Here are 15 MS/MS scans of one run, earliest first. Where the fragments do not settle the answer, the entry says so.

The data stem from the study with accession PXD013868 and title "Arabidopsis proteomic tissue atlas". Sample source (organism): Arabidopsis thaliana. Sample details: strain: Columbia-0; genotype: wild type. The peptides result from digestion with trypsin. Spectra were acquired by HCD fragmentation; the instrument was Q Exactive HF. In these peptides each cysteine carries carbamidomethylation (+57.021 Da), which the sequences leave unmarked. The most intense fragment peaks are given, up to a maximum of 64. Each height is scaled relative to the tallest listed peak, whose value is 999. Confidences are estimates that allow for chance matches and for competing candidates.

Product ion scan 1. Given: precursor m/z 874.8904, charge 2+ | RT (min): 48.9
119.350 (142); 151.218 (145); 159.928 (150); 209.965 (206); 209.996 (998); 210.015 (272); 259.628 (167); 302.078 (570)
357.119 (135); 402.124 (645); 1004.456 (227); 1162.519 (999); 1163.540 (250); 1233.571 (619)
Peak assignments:
m/z 1004.456: y9
m/z 1162.519: y11 +SA
m/z 1233.571: y12 +A
m/z 402.124: b4
Proposed peptides:
#1 NGDDIASANTGEVDVDR via the M+1 peak | weak, 45%
#2 NGDDLASANTGEVDVDR via the M+1 peak | weak, 45%
Neutral mass: 1747.766 Da (M+1 peak)

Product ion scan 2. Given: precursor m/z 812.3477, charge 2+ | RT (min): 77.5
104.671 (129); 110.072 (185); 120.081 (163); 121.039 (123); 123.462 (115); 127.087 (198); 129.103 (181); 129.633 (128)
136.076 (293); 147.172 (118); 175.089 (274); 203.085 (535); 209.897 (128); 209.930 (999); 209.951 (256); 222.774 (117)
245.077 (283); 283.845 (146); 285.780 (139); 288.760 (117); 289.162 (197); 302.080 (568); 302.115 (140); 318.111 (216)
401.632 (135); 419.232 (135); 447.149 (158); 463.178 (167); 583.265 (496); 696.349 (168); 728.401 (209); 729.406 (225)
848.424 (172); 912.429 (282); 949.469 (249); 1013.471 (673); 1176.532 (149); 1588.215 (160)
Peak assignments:
m/z 289.162: y3 +GGR
m/z 583.265: y5 +FM(ox)
m/z 696.349: y6 +I
m/z 912.429: y8 +SE
m/z 1013.471: y9 +T
m/z 1176.532: y10 +Y
m/z 203.085: b2 +AM
m/z 318.111: b3 +D
m/z 848.424: y8-CH4SO
m/z 949.469: y9-CH4SO
m/z 175.089: a2
m/z 120.081: immonium F
m/z 136.076: immonium Y
Proposed peptides:
#1 AMDEYTSEIFM(ox)GGR via the M+1 peak | very strong, 99%
Molecular formula: C68H103N17O25S2; Monoisotopic mass: 1621.6752 Da; Bonds covered: 8 of 13; Neutral mass: 1622.681 Da (M+1 peak); Order not shown by the fragments: A1-M2, S7-E8, F10-M11, G12-R14

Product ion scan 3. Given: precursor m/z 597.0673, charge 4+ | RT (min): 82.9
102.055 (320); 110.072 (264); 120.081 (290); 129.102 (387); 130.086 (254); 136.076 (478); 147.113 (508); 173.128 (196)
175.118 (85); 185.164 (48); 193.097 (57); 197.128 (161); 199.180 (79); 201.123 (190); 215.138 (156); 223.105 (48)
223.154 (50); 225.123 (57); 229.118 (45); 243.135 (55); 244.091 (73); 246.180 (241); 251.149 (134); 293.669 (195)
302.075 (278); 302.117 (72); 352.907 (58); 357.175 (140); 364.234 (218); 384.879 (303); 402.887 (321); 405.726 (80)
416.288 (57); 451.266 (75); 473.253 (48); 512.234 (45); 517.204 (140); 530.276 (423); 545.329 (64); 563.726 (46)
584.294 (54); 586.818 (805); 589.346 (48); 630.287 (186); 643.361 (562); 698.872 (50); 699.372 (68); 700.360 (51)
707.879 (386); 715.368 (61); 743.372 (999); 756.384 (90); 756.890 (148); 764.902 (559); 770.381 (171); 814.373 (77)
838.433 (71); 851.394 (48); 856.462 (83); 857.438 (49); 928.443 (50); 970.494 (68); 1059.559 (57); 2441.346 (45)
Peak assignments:
m/z 147.113: y1 +K
m/z 246.180: y2 +V
m/z 416.288: y4 +GL
m/z 545.329: y5 +E
m/z 473.253: y8++ +ERD
m/z 530.276: y9++ +N
m/z 586.818: y10++ +L
m/z 643.361: y11++ +L
m/z 707.879: y12++ +E
m/z 764.902: y13++ +N
m/z 364.234: b3 +ILH
m/z 451.266: b4 +S
m/z 743.372: b6 +YE
m/z 856.462: b7 +I
m/z 970.494: b8 +N
m/z 129.102: y1-H2O
m/z 130.086: y1-NH3
m/z 698.872: y12-H2O++
m/z 699.372: y12-NH3++
m/z 756.384: y13-NH3++
m/z 199.180: a2
m/z 215.138: int(EI-CO)
m/z 223.154: int(LH-CO)
m/z 225.123: int(EI-H2O)
m/z 243.135: int(EI)
m/z 244.091: int(NE)
m/z 251.149: int(LH)
m/z 357.175: int(EIN)
m/z 517.204: int(HSYE)
m/z 102.055: immonium E
m/z 110.072: immonium H
m/z 136.076: immonium Y
m/z 756.890: y13-NH3++ isotope
Proposed peptides:
#1 ILHSYEINELLNERDEGLVK via the M+1 peak | very strong, 99%
Molecular formula: C105H170N28O35; Monoisotopic mass: 2383.2383 Da; Bonds covered: 13 of 19; Neutral mass: 2384.240 Da (M+1 peak); Order not shown by the fragments: I1-H3, Y5-E6, E13-D15, G17-L18

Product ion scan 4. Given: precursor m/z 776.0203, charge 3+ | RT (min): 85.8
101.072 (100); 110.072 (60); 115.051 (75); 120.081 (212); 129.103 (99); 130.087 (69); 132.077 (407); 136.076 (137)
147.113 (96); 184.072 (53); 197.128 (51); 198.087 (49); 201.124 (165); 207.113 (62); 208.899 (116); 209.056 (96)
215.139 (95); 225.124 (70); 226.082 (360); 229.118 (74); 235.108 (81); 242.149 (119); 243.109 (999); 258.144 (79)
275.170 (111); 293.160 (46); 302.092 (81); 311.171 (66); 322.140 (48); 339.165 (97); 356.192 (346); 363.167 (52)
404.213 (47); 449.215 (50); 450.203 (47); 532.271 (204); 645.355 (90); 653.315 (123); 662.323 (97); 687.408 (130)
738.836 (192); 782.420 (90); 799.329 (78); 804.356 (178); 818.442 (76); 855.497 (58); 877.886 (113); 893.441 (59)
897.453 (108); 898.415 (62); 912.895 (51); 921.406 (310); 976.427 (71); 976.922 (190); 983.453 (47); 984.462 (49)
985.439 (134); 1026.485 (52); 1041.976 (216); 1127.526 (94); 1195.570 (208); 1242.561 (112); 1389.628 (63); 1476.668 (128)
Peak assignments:
m/z 147.113: y1 +K
m/z 275.170: y2 +Q
m/z 404.213: y3 +E
m/z 532.271: y5 +GA
m/z 645.355: y6 +L
m/z 782.420: y7 +H
m/z 897.453: y8 +D
m/z 1026.485: y9 +E
m/z 1127.526: y10 +T
m/z 1242.561: y11 +D
m/z 1389.628: y12 +F
m/z 1476.668: y13 +S
m/z 738.836: y13++
m/z 804.356: y14++ +M
m/z 877.886: y15++ +F
m/z 921.406: y16++ +S
m/z 985.439: y17++ +Q
m/z 1041.976: y18++ +L
m/z 243.109: b2 +NQ
m/z 356.192: b3 +L
m/z 129.103: y1-H2O
m/z 130.087: y1-NH3
m/z 258.144: y2-NH3
m/z 912.895: y16-NH3++
m/z 976.427: y17-H2O++
m/z 976.922: y17-NH3++
m/z 226.082: b2-NH3
m/z 339.165: b3-NH3
m/z 207.113: int(SF-CO)
m/z 235.108: int(SF)
m/z 242.149: int(QL)
m/z 363.167: int(QSF)
m/z 101.072: immonium Q
m/z 110.072: immonium H
m/z 120.081: immonium F
Proposed peptides:
#1 NQLQSFMSFDTEDHLGAEQK via the M+1 peak | very strong, 99%
Molecular formula: C99H149N27O36S; Monoisotopic mass: 2324.0379 Da; Bonds covered: 17 of 19; Neutral mass: 2325.039 Da (M+1 peak); Order not shown by the fragments: N1-Q2, G16-A17

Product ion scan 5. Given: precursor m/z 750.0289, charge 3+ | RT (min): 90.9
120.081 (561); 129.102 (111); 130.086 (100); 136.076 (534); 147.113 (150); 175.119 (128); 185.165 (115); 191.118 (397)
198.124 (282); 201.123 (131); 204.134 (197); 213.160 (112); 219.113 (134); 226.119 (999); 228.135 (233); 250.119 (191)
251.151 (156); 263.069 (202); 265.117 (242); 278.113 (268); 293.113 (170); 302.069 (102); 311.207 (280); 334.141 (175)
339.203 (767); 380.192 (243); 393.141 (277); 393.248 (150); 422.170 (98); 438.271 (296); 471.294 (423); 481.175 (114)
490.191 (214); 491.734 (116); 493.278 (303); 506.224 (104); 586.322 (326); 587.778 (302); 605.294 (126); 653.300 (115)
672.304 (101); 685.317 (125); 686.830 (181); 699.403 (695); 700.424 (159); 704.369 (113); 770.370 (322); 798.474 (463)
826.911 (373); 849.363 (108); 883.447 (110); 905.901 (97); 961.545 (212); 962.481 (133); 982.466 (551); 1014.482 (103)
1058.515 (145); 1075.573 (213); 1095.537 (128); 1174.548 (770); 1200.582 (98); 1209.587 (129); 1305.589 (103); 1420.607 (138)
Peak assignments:
m/z 147.113: y1 +K
m/z 685.317: y11++
m/z 770.370: y13++ +GI
m/z 826.911: y14++ +L
m/z 883.447: y15++ +I
m/z 1014.482: y17++ +DM(ox)
m/z 219.113: b2 +AF
m/z 334.141: b3 +D
m/z 481.175: b4 +M(ox)
m/z 129.102: y1-H2O
m/z 130.086: y1-NH3
m/z 191.118: a2
m/z 120.081: immonium F
m/z 136.076: immonium Y
Proposed peptides:
#1 AFDM(ox)ILGISLSENREDYEK via the M+2 peak | strong, 90%
Molecular formula: C97H152N24O35S; Monoisotopic mass: 2245.0573 Da; Bonds covered: 7 of 18; Neutral mass: 2247.065 Da (M+2 peak); Order not shown by the fragments: A1-F2, G7-I8, S9-E18

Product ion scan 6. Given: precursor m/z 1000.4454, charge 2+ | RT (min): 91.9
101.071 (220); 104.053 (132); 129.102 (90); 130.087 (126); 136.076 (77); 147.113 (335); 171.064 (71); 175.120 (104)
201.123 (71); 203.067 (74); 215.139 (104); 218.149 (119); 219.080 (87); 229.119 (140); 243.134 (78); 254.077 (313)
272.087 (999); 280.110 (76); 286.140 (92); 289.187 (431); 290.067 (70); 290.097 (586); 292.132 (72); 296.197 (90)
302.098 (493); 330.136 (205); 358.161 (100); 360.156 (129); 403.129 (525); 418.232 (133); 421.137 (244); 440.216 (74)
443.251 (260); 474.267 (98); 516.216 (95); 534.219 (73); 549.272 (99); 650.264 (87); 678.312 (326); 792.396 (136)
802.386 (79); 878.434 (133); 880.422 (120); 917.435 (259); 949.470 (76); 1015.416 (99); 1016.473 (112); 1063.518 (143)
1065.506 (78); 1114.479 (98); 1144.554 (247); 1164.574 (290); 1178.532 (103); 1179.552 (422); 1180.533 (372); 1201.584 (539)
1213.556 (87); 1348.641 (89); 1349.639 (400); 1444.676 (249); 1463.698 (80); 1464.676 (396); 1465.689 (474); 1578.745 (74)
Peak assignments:
m/z 147.113: y1 +K
m/z 218.149: y2 +A
m/z 289.187: y3 +A
m/z 418.232: y4 +E
m/z 549.272: y5 +M
m/z 678.312: y6 +E
m/z 878.434: y8 +SI
m/z 949.470: y9 +A
m/z 1063.518: y10 +N
m/z 1178.532: y11 +D
m/z 1348.641: y13 +GL
m/z 203.067: b2 +DS
m/z 290.097: b3 +S
m/z 421.137: b4 +M
m/z 534.219: b5 +L
m/z 129.102: y1-H2O
m/z 130.087: y1-NH3
m/z 201.123: y2-NH3
m/z 272.087: b3-H2O
m/z 403.129: b4-H2O
m/z 516.216: b5-H2O
m/z 286.140: int(LDG)
m/z 360.156: int(MLD)
m/z 104.053: immonium M
m/z 1349.639: y13 isotope
Proposed peptides:
#1 DSSMLDGLDNASIEMEAAK via the M+3 peak | strong, 95%
Molecular formula: C80H133N21O34S2; Monoisotopic mass: 1995.8765 Da; Bonds covered: 15 of 18; Neutral mass: 1998.876 Da (M+3 peak); Order not shown by the fragments: D1-S2, G7-L8, S12-I13

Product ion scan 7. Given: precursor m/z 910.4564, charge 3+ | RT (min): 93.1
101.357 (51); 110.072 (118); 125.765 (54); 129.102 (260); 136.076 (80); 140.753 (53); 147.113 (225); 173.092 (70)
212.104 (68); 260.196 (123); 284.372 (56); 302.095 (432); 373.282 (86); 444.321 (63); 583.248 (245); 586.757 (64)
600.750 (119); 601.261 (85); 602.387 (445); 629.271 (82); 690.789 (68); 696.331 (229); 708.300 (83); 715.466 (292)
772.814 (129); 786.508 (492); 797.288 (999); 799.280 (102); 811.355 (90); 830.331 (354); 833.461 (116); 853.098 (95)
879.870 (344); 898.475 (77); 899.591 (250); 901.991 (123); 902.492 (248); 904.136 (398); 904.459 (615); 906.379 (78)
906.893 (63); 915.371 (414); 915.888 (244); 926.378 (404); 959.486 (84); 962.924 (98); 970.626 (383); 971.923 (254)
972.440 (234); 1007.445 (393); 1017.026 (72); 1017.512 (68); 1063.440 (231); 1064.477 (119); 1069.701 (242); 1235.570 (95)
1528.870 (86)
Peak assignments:
m/z 147.113: y1 +K
m/z 260.196: y2 +L
m/z 373.282: y3 +L
m/z 444.321: y4 +A
m/z 602.387: y6 +GT
m/z 715.466: y7 +I
m/z 786.508: y8 +A
m/z 899.591: y9 +L
m/z 970.626: y10 +A
m/z 1069.701: y11 +V
m/z 1528.870: y15
m/z 833.461: y16++ +H
m/z 901.991: y17++ +H
m/z 1017.026: y19++ +DD
m/z 173.092: b2 +AT
m/z 583.248: b6
m/z 696.331: b7 +I
m/z 811.355: b8 +D
m/z 926.378: b9 +D
m/z 1063.440: b10 +H
m/z 600.750: b11++ +H
m/z 708.300: b13++ +TN
m/z 772.814: b14++ +E
m/z 830.331: b15++ +D
m/z 879.870: b16++ +V
m/z 915.371: b17++ +A
m/z 971.923: b18++ +L
m/z 1007.445: b19++ +A
m/z 129.102: y1-H2O
m/z 212.104: b3-H2O
m/z 906.379: b17-H2O++
m/z 962.924: b18-H2O++
m/z 904.459: parent-NH3+++
m/z 110.072: immonium H
m/z 902.492: y17++ isotope
Proposed peptides:
#1 ATGDTHIDDHHTNEDVALAIGTALLK via the M+1 peak | very strong, 99%
Molecular formula: C116H186N34O42; Monoisotopic mass: 2727.3464 Da; Bonds covered: 19 of 25; Neutral mass: 2728.347 Da (M+1 peak); Order not shown by the fragments: A1-T2, G3-H6, T12-N13, G21-T22

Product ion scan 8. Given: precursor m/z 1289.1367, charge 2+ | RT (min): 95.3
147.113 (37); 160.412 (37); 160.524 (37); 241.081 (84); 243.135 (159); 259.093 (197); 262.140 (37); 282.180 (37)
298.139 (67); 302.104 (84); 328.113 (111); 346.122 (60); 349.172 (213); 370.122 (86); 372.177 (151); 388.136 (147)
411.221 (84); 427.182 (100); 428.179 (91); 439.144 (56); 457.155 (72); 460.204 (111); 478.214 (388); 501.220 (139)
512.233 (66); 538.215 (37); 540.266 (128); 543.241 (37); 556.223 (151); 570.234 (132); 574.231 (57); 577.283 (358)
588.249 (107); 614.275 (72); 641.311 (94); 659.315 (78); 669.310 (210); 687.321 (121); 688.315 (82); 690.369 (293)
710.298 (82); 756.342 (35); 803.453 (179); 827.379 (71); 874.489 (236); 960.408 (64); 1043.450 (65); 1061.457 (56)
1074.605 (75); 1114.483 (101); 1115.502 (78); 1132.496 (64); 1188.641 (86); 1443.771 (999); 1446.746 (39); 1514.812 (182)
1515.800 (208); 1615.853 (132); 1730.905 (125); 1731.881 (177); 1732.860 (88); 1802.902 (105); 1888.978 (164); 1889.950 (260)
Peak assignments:
m/z 147.113: y1 +K
m/z 262.140: y2 +D
m/z 349.172: y3 +S
m/z 478.214: y4 +E
m/z 577.283: y5 +V
m/z 690.369: y6 +L
m/z 803.453: y7 +L
m/z 874.489: y8 +A
m/z 1074.605: y10 +SI
m/z 1188.641: y11 +N
m/z 1443.771: y14 +PSA
m/z 1514.812: y15 +A
m/z 1615.853: y16 +T
m/z 1730.905: y17 +D
m/z 243.135: b2 +IE
m/z 372.177: b3 +E
m/z 501.220: b4 +E
m/z 588.249: b5 +S
m/z 687.321: b6 +V
m/z 960.408: b9 +SAD
m/z 1061.457: b10 +T
m/z 1132.496: b11 +A
m/z 460.204: y4-H2O
m/z 570.234: b5-H2O
m/z 669.310: b6-H2O
m/z 756.342: b7-H2O
m/z 827.379: b8-H2O
m/z 1043.450: b10-H2O
m/z 1114.483: b11-H2O
m/z 241.081: int(EE-H2O)
m/z 259.093: int(EE)
m/z 328.113: int(EES-H2O)
m/z 346.122: int(EES)
m/z 370.122: int(EEE-H2O)
m/z 388.136: int(EEE)
Proposed peptides:
#1 IEEESVSADTAPSANSIALLVESDK via the M+2 peak | very strong, 99%
Molecular formula: C108H179N27O45; Monoisotopic mass: 2574.2548 Da; Bonds covered: 19 of 24; Neutral mass: 2576.259 Da (M+2 peak); Order not shown by the fragments: I1-E2, S7-A8, P12-A14, S16-I17

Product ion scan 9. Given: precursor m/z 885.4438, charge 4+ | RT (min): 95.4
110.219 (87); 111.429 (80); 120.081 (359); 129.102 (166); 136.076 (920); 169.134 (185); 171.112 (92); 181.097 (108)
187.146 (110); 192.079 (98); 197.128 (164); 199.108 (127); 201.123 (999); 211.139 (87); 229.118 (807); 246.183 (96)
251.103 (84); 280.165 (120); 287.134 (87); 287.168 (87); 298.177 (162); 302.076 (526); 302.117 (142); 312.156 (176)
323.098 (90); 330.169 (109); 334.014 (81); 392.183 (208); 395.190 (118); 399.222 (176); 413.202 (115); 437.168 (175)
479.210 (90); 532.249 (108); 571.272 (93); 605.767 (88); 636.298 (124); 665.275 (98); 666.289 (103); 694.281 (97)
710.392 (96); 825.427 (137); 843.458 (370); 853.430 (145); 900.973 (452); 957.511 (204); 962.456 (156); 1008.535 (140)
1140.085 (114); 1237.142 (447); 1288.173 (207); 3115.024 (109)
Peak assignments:
m/z 246.183: y2 +VK
m/z 843.458: y16++
m/z 900.973: y17++ +D
m/z 957.511: y18++ +I
m/z 1237.142: y23++
m/z 229.118: b2 +DL
m/z 392.183: b3 +Y
m/z 479.210: b4 +S
m/z 665.275: b6 +AD
m/z 962.456: b9 +PTV
m/z 129.102: y1-H2O
m/z 532.249: b5-H2O
m/z 201.123: a2
m/z 169.134: int(PV-CO)
m/z 171.112: int(GI)
m/z 181.097: int(PT-H2O)
m/z 197.128: int(PV)
m/z 199.108: int(PT)
m/z 251.103: int(YS)
m/z 280.165: int(PTV-H2O)
m/z 298.177: int(PTV)
m/z 312.156: int(PVD)
m/z 399.222: int(PTVT)
m/z 413.202: int(DPTV)
m/z 437.168: int(YSAD)
m/z 120.081: immonium F
m/z 136.076: immonium Y
Proposed peptides:
#1 DLYSADPTVTPVDFTIDSSVSDSSEHKGIIIVK via the M+3 peak | strong, 90%
Molecular formula: C156H247N37O56; Monoisotopic mass: 3534.7617 Da; Bonds covered: 10 of 32; Neutral mass: 3537.746 Da (M+3 peak); Order not shown by the fragments: D1-L2, A5-D6, P7-V9, P11-T15, S18-I31, V32-K33

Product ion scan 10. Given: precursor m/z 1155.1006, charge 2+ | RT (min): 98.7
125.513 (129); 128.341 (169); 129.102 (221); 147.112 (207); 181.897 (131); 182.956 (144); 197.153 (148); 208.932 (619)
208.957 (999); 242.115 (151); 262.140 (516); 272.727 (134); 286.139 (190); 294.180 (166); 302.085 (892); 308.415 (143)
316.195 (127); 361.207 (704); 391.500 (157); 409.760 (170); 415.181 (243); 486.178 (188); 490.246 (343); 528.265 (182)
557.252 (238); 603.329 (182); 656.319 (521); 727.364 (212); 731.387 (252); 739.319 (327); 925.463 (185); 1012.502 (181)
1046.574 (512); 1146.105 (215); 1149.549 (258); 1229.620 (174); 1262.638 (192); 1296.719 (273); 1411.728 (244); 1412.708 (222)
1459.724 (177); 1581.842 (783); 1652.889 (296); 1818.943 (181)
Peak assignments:
m/z 147.112: y1 +K
m/z 262.140: y2 +D
m/z 361.207: y3 +V
m/z 490.246: y4 +E
m/z 603.329: y5 +L
m/z 731.387: y6 +Q
m/z 1046.574: y9 +TTL
m/z 1296.719: y11 +HI
m/z 1411.728: y12 +D
m/z 1581.842: y14 +GL
m/z 1652.889: y15 +A
m/z 286.139: b3 +VAD
m/z 415.181: b4 +E
m/z 528.265: b5 +L
m/z 656.319: b6 +Q
m/z 727.364: b7 +A
m/z 1012.502: b10 +GLD
m/z 1149.549: b11 +H
m/z 1262.638: b12 +I
m/z 1818.943: b17
m/z 129.102: y1-H2O
m/z 1146.105: parent-NH3++
Proposed peptides:
#1 VADELQAGLDHITTLQLEVDK via the M+1 peak | very strong, 99%
Molecular formula: C100H166N26O36; Monoisotopic mass: 2307.1958 Da; Bonds covered: 15 of 20; Neutral mass: 2308.187 Da (M+1 peak); Order not shown by the fragments: V1-D3, G8-L9, T13-L15

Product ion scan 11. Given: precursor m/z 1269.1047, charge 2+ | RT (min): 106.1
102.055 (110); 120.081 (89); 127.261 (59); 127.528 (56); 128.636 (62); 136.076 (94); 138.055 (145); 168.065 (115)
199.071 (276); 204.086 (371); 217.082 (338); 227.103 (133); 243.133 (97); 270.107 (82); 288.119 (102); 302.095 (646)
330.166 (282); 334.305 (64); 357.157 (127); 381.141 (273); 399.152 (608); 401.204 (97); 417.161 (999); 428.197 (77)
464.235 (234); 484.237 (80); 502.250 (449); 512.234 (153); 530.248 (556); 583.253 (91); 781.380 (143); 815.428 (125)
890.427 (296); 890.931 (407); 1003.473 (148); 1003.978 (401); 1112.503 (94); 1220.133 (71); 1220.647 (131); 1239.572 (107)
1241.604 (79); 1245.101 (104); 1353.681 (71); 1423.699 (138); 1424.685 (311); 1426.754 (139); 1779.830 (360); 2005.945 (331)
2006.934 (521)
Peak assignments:
m/z 464.235: y4
m/z 781.380: y7 +SMV
m/z 1239.572: y11
m/z 1423.699: y13 +AL
m/z 1779.830: y16 +PCV
m/z 890.427: y16++
m/z 2005.945: y18 +PE
m/z 1003.473: y18++
m/z 288.119: b3 +EAS
m/z 417.161: b4 +E
m/z 530.248: b5 +I
m/z 1112.503: b10
m/z 270.107: b3-H2O
m/z 399.152: b4-H2O
m/z 512.234: b5-H2O
m/z 102.055: a1
m/z 502.250: a5
m/z 199.071: int(SE-H2O)
m/z 217.082: int(SE)
m/z 227.103: int(PE)
m/z 243.133: int(EI)
m/z 330.166: int(SEI)
m/z 357.157: int(PCV)
m/z 401.204: int(ASEI)
m/z 428.197: int(PCVA)
m/z 583.253: int(PEPCV)
m/z 890.931: y16++ isotope
m/z 1003.978: y18++ isotope
m/z 2006.934: y18 isotope
Proposed peptides:
#1 EASEIPEPCVALETDISMVSTEK via the M+2 peak | strong, 90%
Molecular formula: C106H175N25O42S2; Monoisotopic mass: 2534.1768 Da; Bonds covered: 8 of 22; Neutral mass: 2536.195 Da (M+2 peak); Order not shown by the fragments: E1-S3, P6-E7, P8-V10, A11-L12, E13-I16, S17-V19, S20-K23

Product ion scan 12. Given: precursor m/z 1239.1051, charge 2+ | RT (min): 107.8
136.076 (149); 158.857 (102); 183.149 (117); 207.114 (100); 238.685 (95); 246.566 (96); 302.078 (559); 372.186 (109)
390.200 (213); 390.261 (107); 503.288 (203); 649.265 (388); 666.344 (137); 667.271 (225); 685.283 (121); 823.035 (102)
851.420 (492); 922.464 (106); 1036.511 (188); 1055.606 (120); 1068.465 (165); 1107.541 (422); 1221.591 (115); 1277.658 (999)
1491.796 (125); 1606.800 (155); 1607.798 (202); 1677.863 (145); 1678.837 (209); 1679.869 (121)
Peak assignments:
m/z 390.200: y3 +QDK
m/z 503.288: y4 +L
m/z 666.344: y5 +Y
m/z 851.420: y7 +GQ
m/z 922.464: y8 +A
m/z 1036.511: y9 +N
m/z 1107.541: y10 +A
m/z 1277.658: y12 +GL
m/z 1491.796: y14 +TI
m/z 1606.800: y15 +D
m/z 1677.863: y16 +A
m/z 685.283: b6
m/z 372.186: y3-H2O
m/z 667.271: b6-H2O
m/z 207.114: a2
m/z 136.076: immonium Y
m/z 1607.798: y15 isotope
Proposed peptides:
#1 SFYGTEIADTIGLANAGQYLQDK via the M+2 peak | very strong, 99%
Molecular formula: C110H167N27O38; Monoisotopic mass: 2474.1965 Da; Bonds covered: 12 of 22; Neutral mass: 2476.196 Da (M+2 peak); Order not shown by the fragments: S1-E6, T10-I11, G12-L13, G17-Q18, Q21-K23

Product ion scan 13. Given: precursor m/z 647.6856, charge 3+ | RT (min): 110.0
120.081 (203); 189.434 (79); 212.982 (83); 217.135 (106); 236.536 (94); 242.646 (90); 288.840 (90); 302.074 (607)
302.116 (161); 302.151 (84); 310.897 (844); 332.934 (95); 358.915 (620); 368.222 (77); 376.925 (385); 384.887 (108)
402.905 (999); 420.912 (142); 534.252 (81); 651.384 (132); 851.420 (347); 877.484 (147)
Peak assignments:
m/z 851.420: y7
m/z 651.384: b5
m/z 877.484: b7 +PE
m/z 120.081: immonium F
Proposed peptides:
#1 KLVFYPEIVGFIEEEK via the M+1 peak | weak, 60%
#2 none of these | weak, 40%
Neutral mass: 1940.035 Da (M+1 peak)

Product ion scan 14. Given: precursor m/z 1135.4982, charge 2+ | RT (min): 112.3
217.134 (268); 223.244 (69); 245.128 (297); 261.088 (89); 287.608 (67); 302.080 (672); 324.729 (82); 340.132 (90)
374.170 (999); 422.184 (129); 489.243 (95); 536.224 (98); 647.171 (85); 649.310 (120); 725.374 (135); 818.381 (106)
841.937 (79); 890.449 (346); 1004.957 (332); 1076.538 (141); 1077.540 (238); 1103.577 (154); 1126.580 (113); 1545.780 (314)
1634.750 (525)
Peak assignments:
m/z 422.184: y3 +SCR
m/z 536.224: y4 +N
m/z 649.310: y5 +L
m/z 890.449: y8 +GAL
m/z 1076.538: y9 +W
m/z 1634.750: y14
m/z 261.088: b2 +EM
m/z 340.132: b3-H2O
m/z 374.170: int(PFE)
m/z 1077.540: y9 isotope
Proposed peptides:
#1 EMPFEPDSCVWGALLNSCR via the M+2 peak | strong, 90%
Molecular formula: C97H146N26O31S3; Monoisotopic mass: 2266.9809 Da; Bonds covered: 7 of 18; Neutral mass: 2268.982 Da (M+2 peak); Order not shown by the fragments: E1-M2, P3-E5, P6-V10, G12-L14, S17-R19

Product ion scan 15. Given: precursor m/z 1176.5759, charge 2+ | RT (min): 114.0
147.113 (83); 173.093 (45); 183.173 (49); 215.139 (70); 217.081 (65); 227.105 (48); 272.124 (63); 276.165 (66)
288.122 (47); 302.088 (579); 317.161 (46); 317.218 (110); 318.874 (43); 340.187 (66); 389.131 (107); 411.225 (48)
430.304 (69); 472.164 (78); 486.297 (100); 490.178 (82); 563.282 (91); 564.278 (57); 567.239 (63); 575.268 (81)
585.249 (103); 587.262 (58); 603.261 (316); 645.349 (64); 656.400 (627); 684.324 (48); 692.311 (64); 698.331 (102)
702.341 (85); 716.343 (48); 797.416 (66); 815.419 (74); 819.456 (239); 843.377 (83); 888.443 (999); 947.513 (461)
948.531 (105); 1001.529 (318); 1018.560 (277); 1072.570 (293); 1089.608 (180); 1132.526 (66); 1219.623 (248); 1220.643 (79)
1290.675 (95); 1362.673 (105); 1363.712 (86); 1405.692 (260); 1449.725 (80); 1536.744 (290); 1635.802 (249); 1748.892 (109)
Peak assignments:
m/z 276.165: y2 +TR
m/z 563.282: y5 +GTE
m/z 692.311: y6 +E
m/z 888.443: y8 +PV
m/z 1001.529: y9 +L
m/z 1072.570: y10 +A
m/z 1219.623: y11 +F
m/z 1290.675: y12 +A
m/z 1405.692: y13 +D
m/z 1536.744: y14 +M
m/z 1635.802: y15 +V
m/z 1748.892: y16 +I
m/z 217.081: b2 +TD
m/z 389.131: b4 +GD
m/z 490.178: b5 +T
m/z 603.261: b6 +I
m/z 716.343: b7 +I
m/z 815.419: b8 +V
m/z 1132.526: b11 +MDA
m/z 472.164: b5-H2O
m/z 585.249: b6-H2O
m/z 698.331: b7-H2O
m/z 797.416: b8-H2O
m/z 575.268: a6
m/z 215.139: int(TI)
Proposed peptides:
#1 TDGDTIIVMDAFALPVEGTETR via the M+1 peak | very strong, 99%
Molecular formula: C101H163N25O37S; Monoisotopic mass: 2350.1362 Da; Bonds covered: 15 of 21; Neutral mass: 2351.137 Da (M+1 peak); Order not shown by the fragments: T1-D2, G3-D4, P15-V16, G18-E20, T21-R22